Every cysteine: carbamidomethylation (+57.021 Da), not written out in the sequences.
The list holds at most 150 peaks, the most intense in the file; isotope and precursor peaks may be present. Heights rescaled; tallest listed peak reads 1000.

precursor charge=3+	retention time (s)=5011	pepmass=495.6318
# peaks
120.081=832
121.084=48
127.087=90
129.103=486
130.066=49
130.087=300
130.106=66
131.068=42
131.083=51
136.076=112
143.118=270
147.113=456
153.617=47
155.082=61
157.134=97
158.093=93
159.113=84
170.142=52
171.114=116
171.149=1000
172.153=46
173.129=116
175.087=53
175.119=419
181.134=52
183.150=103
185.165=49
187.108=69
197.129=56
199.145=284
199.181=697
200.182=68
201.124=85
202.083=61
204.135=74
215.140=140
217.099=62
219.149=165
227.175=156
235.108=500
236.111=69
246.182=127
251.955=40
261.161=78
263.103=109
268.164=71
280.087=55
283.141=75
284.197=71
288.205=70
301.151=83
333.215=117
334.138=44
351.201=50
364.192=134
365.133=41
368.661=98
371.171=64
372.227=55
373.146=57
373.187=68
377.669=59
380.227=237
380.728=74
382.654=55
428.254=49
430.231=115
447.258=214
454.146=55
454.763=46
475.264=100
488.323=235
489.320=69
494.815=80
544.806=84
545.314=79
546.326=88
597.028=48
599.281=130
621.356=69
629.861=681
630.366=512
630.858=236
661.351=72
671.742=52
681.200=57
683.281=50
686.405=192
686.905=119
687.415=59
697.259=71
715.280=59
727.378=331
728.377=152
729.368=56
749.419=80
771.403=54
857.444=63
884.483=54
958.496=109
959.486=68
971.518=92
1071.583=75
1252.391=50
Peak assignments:
175.119: y1
288.205: y2
488.323: y4
380.227: y6^2
544.806: y9^2
629.861: y11^2
686.405: y12^2
227.175: b2
284.197: b3
158.093: y1-NH3
857.444: y7-NH3
958.496: y8-NH3
1071.583: y9-NH3
621.356: y11-NH3^2
199.181: a2
373.187: int(TDR)
200.182: a2 isotope
380.728: y6^2 isotope
630.366: y11^2 isotope
686.905: y12^2 isotope
Sequence: IIGILTDRDISIR
Reliability: 0.99
Modifications: none
Chemical formula: C65H117N19O20
Calculated mass: 1483.8722 Da
Share of listed intensity explained: 28%
Order not fixed by the main ion series: L5-D7, R8-D9, I10-S11

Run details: The sample: organism: Clostridium kluyveri-dominated enrichment culture; material: cell pellet; medium: mineral medium. The protease used was trypsin. The spectra come from Q Exactive, and fragmentation was by HCD.